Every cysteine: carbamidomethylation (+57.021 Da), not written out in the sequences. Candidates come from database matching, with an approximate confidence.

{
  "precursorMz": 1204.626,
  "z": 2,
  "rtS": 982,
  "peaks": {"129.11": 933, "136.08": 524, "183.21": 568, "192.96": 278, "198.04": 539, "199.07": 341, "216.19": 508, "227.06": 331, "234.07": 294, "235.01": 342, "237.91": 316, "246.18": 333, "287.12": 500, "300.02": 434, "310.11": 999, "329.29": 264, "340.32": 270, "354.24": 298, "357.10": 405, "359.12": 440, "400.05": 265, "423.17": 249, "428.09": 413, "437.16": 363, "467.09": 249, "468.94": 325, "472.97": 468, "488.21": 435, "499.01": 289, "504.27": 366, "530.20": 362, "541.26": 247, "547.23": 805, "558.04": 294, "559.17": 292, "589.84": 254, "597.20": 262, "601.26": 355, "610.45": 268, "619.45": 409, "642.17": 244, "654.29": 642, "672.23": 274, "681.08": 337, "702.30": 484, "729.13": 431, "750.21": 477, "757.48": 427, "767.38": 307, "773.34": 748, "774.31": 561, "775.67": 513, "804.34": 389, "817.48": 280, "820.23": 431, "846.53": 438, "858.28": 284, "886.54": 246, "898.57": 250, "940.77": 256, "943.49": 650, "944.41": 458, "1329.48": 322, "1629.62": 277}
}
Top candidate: QSAYDSKADIWSLGITAIELAR
Confidence in the match: high
Formula: C107H170N28O35; Bond coverage: 9 of 21; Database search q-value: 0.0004; Neutral mass: 2407.237 Da; Order not fixed by the main ion series: Q1-A3, Y4-L13, A21-R22
What each peak is: y2 at 246.18; y3 at 359.12; y4 at 488.21; y5 at 601.26; y6 at 672.23; y7 at 773.34; y8 at 886.54; y9 at 943.49; b3 at 287.12; b2-H2O at 198.04; b5-H2O at 547.23; imm(Y) at 136.08; y9 isotope at 944.41

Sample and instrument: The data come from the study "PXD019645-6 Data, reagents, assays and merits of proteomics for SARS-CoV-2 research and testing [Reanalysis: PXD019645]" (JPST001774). Cell line lysates digested to peptides, analysed on an Orbitrap Fusion Lumos; includes stable isotope labelled and PRM assays; these runs are reprocessed search results. Cleavage enzyme: trypsin. The mass spectrometer used for acquisition was Orbitrap Fusion Lumos. MS2 resolution: low (0.5 m/z tolerance).